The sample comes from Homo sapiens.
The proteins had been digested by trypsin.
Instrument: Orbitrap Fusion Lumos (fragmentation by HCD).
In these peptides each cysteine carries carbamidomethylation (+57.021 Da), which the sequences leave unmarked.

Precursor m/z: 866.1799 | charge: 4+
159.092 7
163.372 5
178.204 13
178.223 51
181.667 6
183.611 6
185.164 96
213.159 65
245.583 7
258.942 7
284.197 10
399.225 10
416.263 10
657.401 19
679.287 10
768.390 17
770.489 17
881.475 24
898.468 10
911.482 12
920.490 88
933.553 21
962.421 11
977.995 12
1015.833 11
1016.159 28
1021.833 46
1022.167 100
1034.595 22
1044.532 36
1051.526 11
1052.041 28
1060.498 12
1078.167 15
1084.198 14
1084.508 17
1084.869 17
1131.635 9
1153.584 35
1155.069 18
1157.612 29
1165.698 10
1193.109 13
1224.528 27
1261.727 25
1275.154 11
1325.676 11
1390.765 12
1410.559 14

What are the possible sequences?
VLADPSDDTK[+114.0429]GFFDPNTHENLTYLQLLQR
Certainty: 99%
Competing matches: none

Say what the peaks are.
185.16 a2; 213.16 b2; 284.20 b3; 399.23 b4; 416.26 y3; 657.40 y5; 770.49 y6; 911.48 y15-H2O²⁺; 920.49 y15²⁺; 933.55 y7; 978.00 y16²⁺; 1016.16 b26³⁺; 1021.83 y25³⁺; 1022.17 y25³⁺ isotope; 1034.60 y8; 1051.53 y17²⁺; 1153.58 y19²⁺; 1261.73 y10; 1390.77 y11

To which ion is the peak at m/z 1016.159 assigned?
m/z 1016.159 corresponds to b26³⁺, i.e. the first 26 residues (VLADPSDDTKGFFDPNTHENLTYLQL), charge 3+.

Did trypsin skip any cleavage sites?
There are none.

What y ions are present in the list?
y3, y5, y6, y7, y8, y10, y11, y15, y16, y17, y19 and y25.

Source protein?
Epiplakin (EPPK1, P58107), residues 5043 to 5071.